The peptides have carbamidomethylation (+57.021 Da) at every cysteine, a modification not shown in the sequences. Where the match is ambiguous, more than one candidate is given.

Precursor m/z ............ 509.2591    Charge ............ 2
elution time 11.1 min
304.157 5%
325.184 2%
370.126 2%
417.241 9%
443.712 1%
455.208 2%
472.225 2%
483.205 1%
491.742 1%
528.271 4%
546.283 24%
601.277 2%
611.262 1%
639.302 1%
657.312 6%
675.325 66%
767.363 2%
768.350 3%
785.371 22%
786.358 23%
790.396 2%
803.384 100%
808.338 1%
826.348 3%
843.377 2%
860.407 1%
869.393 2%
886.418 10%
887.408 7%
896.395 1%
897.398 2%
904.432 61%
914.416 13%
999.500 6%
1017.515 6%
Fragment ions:
| m/z | ion |
|---|---|
| 304.16 | y2 |
| 325.18 | b3-H2O |
| 417.24 | y3 |
| 443.71 | y7-H2O++ |
| 455.21 | b4-NH3 |
| 528.27 | y4-H2O |
| 546.28 | y4 |
| 601.28 | b5 |
| 657.31 | y5-H2O |
| 675.33 | y5 |
| 785.37 | y6-H2O |
| 786.36 | y6-NH3 |
| 803.38 | y6 |
| 886.42 | y7-H2O |
| 887.41 | y7-NH3 |
| 904.43 | y7 |
| 1017.52 | precursor |
Candidates, best first:
1. LTQEEIER (very strong)
PTMs: none; Precursor error: -10.0 ppm; Explained intensity: 88%; Cleavages seen: 6 of 7; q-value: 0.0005; Taxon: Periconia digitata; Observed mass: 1016.504 Da; Order taken from the database: E7-R8

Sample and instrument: Taxon: Periconia digitata. Experimental condition: strain: Y3 (CNCM I-4278); material: mycelium. The protein sample was treated with trypsin for digestion. The mass spectrometer used for acquisition was timsTOF Pro.